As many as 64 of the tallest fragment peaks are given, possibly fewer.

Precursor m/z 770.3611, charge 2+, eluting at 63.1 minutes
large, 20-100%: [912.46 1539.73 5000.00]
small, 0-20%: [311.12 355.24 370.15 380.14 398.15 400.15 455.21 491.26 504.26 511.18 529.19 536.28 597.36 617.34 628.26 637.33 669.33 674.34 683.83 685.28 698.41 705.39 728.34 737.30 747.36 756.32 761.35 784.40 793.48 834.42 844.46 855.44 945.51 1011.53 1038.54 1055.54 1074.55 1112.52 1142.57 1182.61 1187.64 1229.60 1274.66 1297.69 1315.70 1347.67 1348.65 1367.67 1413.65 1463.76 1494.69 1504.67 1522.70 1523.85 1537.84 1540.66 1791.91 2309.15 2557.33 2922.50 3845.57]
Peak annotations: 536.28 [y4], 637.33 [y5 +T], 784.40 [y6 +F], 855.44 [y7 +A], 912.46 [y8 +G], 1011.53 [y9 +V], 1142.57 [y10 +M], 1229.60 [y11 +S], 683.83 [y12++ +H], 311.12 [b2 +[Acetyl]-MH], 398.15 [b3 +S], 529.19 [b4 +M], 628.26 [b5 +V], 685.28 [b6 +G], 756.32 [b7 +A], 1348.65 [y12-H2O], 380.14 [b3-H2O], 511.18 [b4-H2O], 370.15 [a3], 761.35 [precursor-H2O++], 455.21 [int(HSMV)]
Best candidate: [Acetyl]-MHSMVGAFTPYTR - very strong, 99%
PTMs: acetylation on the N-terminus | Calculated monoisotopic mass: 1538.7010 Da | Precursor error: +4.3 ppm | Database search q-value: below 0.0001

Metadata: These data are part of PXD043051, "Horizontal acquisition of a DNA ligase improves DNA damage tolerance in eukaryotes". Source species: Adineta vaga. Recorded for this sample: material: whole animal soluble protein extract. Digestion protease: trypsin. The instrument used was timsTOF Pro.